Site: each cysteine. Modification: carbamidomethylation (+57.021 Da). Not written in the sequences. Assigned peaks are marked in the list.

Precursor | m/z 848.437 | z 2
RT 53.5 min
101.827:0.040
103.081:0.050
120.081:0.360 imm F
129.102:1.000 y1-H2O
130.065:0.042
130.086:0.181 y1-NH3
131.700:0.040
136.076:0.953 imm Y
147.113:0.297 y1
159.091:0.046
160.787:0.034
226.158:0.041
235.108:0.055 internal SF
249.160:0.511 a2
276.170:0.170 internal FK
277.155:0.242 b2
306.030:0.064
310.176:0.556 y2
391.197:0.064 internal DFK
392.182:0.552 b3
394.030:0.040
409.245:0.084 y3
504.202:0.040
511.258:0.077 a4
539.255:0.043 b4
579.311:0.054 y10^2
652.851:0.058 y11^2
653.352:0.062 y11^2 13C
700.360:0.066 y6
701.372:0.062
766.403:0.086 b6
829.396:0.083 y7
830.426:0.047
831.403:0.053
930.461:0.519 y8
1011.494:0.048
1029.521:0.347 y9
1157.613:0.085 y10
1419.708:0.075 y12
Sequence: YLDFKVTEGSFVYK, probability 99%
Theoretical neutral mass: 1694.8556 Da | Explained intensity: 91% | Cleavages seen: 10 of 13 | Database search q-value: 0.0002 | Source protein: Rab GDP dissociation inhibitor beta (GDI2, P50395) | Position in protein: 99-112 | Order not shown by the fragments: Y1-L2, G9-F11

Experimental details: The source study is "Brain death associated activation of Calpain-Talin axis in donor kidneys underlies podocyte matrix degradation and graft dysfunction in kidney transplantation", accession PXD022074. Species: Homo sapiens. Sample conditions: run type: fraction series; material: kidney cortex biopsy, pooled; fraction: gel slice 13. Proteolysis: trypsin. Instrument of acquisition: Q Exactive HF.